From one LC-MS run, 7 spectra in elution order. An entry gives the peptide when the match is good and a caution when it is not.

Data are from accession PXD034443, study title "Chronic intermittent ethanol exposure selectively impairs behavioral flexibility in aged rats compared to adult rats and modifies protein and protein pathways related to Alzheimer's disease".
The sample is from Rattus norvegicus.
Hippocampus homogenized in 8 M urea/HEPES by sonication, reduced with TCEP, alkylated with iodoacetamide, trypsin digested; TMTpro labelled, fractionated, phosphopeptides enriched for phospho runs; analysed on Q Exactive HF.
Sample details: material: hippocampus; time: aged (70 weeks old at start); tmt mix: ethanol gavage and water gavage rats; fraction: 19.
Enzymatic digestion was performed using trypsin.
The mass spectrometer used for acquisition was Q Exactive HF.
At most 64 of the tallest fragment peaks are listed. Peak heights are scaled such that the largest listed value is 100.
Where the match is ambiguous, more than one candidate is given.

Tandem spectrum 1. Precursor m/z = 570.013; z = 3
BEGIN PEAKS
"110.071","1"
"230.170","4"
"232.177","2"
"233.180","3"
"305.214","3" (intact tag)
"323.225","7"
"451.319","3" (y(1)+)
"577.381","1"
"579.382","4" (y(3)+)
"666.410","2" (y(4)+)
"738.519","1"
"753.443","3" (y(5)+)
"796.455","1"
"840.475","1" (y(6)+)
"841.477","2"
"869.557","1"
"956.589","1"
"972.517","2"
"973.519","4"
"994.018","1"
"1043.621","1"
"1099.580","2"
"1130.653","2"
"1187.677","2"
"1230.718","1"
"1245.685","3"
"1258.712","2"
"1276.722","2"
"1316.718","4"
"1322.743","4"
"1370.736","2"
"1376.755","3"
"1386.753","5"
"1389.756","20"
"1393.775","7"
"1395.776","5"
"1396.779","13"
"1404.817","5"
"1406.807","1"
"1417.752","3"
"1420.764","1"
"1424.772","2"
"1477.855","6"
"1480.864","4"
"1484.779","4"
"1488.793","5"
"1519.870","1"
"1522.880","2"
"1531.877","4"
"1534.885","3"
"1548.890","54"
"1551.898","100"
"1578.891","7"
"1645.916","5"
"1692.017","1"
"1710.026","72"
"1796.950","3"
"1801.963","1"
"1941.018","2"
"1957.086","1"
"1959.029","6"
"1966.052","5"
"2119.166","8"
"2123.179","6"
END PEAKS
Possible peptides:
1. [TMTpro]-K[TMTpro]MSSSGAK[TMTpro] 90%
Modifications: a TMTpro tag on the N-terminus, a TMTpro tag on K1 and a TMTpro tag on K8 | Theoretical neutral mass: 1707.0171 Da | Protein's organism: Rattus norvegicus | Measured neutral mass: 1707.017 Da

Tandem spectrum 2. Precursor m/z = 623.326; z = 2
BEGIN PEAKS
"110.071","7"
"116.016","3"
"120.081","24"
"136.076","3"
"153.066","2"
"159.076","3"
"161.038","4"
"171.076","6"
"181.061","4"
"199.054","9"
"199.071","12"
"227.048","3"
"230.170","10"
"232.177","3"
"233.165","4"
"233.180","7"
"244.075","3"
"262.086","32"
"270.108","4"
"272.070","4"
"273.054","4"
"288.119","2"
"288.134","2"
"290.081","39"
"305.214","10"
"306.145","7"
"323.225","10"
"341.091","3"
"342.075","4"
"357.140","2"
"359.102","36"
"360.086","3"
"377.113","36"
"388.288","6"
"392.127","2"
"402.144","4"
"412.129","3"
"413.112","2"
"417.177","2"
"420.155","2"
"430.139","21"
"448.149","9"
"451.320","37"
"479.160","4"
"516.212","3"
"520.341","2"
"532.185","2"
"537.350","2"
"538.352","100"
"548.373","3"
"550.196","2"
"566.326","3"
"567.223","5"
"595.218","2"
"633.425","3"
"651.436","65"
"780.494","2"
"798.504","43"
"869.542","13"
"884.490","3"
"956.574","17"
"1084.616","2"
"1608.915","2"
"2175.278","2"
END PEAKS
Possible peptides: unassigned
Measured neutral mass: 1244.637 Da

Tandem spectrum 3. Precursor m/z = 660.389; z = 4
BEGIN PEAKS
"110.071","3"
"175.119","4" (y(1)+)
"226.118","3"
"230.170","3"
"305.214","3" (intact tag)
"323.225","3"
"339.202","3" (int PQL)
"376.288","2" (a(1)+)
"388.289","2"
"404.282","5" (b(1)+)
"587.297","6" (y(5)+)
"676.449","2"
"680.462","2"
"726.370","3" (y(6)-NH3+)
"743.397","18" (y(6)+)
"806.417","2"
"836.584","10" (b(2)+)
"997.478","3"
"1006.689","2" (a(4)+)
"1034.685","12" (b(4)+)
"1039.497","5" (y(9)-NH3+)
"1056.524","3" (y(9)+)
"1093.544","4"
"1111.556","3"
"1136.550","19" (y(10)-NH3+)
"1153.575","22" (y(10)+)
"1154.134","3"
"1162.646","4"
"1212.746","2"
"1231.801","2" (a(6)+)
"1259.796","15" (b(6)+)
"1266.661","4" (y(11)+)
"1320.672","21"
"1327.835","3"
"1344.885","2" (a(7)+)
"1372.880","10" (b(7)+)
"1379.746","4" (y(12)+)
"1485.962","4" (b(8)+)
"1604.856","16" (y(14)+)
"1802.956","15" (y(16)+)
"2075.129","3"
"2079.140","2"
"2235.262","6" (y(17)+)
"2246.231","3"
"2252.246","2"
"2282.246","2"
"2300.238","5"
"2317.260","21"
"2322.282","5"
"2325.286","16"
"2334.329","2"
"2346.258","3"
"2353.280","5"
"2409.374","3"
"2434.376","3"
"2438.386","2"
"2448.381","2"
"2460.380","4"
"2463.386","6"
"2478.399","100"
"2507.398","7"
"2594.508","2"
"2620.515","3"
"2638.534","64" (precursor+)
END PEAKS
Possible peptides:
1. [TMTpro]-VK[TMTpro]PTPQLLPPTDRPMSPR 99%
Modifications: a TMTpro tag on the N-terminus and a TMTpro tag on K2 | Theoretical neutral mass: 2637.5286 Da | Protein's organism: Rattus norvegicus | Measured neutral mass: 2637.527 Da

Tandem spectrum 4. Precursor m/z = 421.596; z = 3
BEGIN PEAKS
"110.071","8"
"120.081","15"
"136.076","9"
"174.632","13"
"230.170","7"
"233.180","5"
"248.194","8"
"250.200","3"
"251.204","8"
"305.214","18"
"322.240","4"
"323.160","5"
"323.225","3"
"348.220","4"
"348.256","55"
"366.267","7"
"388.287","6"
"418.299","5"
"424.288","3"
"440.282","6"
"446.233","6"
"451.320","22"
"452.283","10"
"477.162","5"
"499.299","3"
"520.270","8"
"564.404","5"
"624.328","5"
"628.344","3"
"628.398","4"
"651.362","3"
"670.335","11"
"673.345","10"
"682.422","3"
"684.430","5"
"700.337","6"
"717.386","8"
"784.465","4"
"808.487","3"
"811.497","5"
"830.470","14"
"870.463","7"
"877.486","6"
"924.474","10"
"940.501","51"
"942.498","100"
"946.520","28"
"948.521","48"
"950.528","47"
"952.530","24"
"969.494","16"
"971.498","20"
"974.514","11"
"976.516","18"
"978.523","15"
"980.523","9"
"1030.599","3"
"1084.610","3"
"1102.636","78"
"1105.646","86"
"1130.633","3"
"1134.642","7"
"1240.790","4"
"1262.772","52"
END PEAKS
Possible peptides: none found
Measured neutral mass: 1261.766 Da

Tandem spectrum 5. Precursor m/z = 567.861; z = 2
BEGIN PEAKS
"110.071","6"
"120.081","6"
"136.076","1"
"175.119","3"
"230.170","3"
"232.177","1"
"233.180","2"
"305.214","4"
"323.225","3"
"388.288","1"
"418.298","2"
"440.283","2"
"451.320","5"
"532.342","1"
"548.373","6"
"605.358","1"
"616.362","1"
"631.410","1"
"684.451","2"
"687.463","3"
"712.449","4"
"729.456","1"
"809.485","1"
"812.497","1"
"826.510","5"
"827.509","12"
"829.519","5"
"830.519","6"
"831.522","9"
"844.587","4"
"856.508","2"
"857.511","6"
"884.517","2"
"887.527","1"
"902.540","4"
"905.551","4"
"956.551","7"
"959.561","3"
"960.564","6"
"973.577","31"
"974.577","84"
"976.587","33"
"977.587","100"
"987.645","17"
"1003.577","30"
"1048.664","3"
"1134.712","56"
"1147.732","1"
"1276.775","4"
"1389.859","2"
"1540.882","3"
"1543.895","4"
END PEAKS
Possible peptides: not identified
Measured neutral mass: 1133.707 Da

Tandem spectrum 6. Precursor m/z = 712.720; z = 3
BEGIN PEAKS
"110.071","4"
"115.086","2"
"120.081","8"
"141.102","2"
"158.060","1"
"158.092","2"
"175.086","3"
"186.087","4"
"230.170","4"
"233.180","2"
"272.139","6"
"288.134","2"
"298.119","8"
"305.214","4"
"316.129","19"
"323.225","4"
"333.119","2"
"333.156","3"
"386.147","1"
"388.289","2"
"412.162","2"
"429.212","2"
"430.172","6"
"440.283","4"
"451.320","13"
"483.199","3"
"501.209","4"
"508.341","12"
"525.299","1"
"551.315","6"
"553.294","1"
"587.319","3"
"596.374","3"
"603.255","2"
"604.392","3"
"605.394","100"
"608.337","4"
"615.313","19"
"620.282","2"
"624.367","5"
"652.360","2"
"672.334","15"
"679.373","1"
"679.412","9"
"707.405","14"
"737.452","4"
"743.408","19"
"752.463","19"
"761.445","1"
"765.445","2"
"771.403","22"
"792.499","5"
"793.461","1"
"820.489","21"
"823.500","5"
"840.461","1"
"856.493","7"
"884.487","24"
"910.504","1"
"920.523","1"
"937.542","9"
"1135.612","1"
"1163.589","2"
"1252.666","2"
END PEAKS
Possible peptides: no peptide assigned
Measured neutral mass: 2135.138 Da

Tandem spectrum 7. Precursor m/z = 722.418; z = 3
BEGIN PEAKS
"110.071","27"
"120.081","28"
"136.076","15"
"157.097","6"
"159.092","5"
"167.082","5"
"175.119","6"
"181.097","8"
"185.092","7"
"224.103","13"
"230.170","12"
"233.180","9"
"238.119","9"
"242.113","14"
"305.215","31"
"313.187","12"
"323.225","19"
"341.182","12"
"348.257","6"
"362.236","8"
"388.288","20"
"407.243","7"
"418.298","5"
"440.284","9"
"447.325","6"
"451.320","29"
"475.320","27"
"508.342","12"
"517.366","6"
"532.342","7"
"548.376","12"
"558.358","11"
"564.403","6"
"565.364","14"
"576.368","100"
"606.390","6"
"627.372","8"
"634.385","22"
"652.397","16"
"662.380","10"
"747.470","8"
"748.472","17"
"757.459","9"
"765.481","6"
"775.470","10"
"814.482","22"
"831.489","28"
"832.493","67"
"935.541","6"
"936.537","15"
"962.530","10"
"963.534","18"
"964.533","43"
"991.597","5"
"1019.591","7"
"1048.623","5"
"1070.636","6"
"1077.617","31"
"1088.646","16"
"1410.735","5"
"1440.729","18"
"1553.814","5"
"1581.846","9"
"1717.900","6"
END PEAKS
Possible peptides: none found
Measured neutral mass: 2164.232 Da